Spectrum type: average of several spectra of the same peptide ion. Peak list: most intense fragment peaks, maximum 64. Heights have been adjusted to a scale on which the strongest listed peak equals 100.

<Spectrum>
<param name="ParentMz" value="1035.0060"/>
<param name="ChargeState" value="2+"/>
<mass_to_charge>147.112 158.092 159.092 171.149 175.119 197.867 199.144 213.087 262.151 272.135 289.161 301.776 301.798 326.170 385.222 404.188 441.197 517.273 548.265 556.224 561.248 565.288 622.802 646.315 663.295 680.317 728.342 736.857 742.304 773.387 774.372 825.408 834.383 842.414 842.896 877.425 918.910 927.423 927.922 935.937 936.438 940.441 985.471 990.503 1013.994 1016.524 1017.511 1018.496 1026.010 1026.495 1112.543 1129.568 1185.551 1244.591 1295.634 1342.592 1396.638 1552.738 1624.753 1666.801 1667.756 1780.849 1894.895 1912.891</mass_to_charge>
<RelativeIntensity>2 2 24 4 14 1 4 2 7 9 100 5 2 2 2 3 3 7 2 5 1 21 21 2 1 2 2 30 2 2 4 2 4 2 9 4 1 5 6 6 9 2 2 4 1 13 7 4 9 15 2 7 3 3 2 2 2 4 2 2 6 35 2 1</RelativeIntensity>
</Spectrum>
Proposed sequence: VVWPDLDDAQRQELDNR, probability 0.99
Matched intensity: 83%
Cleavages seen: 13 of 16
From protein: Peptidase B (pepB, P37095)
Stretches of unproven order: P4-D5, A9-R11
Marked peaks:
y2	289.161
b15	1780.849
y12(2+)	736.857
immonium W	159.092
y10(2+)	622.802
y9(2+)	565.288
precursor-NH3(2+)	1026.495
y1	175.119
y14(2+)	842.896
y2-NH3	272.135
y15(2+) iso1	936.438
y4	517.273
y9	1129.568
y14-NH3	1667.756
y15-NH3(2+) iso1	927.922
y15(2+)	935.937
internal PDLDD	556.224
y15-NH3(2+)	927.423
a2	171.149
b2	199.144
y14-NH3(2+)	834.383
b13	1552.738
y6	774.372
y10	1244.591
internal PDLD	441.197
y3	404.188
y12-NH3(2+)	728.342
b8	940.441
y16(2+)	985.471
y11-NH3	1342.592
b16	1894.895
y5	646.315
y9-NH3	1112.543
b3	385.222
y11(2+)	680.317
b7	825.408
internal PD	213.087
internal PDL	326.170
y1-NH3	158.092
b11	1295.634

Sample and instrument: The sample derives from Escherichia coli. Note that fragmentation was by HCD.